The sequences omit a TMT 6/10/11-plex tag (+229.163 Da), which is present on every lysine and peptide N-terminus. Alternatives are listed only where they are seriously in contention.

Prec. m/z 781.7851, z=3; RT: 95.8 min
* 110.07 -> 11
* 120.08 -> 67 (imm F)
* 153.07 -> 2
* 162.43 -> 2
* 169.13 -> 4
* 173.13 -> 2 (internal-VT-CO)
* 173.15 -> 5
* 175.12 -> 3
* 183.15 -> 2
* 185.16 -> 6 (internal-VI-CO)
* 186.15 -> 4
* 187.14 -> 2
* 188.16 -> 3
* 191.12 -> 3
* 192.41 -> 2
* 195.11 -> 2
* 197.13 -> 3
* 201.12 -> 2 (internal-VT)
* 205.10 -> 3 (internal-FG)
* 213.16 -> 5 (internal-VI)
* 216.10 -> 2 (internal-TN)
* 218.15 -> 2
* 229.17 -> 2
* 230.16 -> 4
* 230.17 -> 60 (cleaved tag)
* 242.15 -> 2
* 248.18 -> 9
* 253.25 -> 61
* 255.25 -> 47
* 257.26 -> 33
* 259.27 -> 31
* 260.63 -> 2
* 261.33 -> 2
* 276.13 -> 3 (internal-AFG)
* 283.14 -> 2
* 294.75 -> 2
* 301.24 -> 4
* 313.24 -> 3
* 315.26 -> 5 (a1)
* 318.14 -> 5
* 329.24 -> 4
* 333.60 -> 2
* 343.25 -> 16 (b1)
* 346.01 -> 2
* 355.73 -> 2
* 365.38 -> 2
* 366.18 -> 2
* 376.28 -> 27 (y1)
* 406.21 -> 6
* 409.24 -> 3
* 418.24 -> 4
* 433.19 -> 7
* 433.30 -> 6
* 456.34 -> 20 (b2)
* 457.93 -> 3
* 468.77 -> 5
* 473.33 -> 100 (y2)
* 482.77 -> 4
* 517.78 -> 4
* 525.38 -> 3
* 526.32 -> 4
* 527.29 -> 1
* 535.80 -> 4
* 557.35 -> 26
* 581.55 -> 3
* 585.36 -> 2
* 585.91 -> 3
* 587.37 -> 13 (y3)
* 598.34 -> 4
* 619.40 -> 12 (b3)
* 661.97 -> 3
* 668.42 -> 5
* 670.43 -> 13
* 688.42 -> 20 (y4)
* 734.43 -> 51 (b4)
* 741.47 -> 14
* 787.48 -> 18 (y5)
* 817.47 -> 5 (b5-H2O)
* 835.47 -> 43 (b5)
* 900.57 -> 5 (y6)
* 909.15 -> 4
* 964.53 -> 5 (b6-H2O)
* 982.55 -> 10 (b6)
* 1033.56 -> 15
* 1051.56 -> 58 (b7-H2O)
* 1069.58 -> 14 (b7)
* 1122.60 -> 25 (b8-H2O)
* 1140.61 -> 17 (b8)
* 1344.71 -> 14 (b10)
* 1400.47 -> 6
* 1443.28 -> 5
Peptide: LLYDTFSAFGVIVTNPK, 0.99
Formula: C106[13C]8H177N21[15N]2O29
Calculated monoisotopic mass: 2342.3292 Da
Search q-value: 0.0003
Species: Pisum sativum
Observed mass: 2342.333 Da
Residues whose order the peaks leave open: F9-G10

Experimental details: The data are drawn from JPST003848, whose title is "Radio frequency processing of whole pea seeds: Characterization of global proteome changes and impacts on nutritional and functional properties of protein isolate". The sample was obtained from Lathyrus oleraceus subsp. oleraceus. Experimental condition: material: seed protein isolate. The digesting enzyme was trypsin. What were the spectra measured on? Q Exactive.